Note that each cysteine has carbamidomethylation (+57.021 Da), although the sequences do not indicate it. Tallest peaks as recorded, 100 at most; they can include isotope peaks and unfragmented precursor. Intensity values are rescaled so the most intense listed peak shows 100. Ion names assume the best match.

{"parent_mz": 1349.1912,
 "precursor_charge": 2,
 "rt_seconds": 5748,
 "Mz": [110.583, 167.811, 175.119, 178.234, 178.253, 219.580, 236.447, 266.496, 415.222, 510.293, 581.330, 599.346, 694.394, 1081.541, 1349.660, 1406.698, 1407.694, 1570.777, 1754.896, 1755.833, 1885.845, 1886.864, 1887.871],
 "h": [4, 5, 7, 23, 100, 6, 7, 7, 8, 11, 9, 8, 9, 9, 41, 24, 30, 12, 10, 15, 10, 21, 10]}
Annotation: 175.119 (y(1)+), 415.222 (int(VDTV)), 510.293 (b(5)-H2O+), 1407.694 (y(12)+), 1570.777 (y(13)+), 1755.833 (y(16)+), 1886.864 (y(17)+), 1887.871 (y(17)+ isotope)
Peptide: LVDTVVAIMGGAYPEVAEQQ[+0.9840]EHIAR
Match confidence: 20%
Alternatives: LVDTVVAIMGGAYPEVAEQ[+0.9840]QEHIAR, probability 20%

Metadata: The sample analysed here came from Moorella thermoacetica ATCC 39073. Protease: trypsin. Instrument used: Orbitrap Fusion Lumos. Fragmentation used: HCD.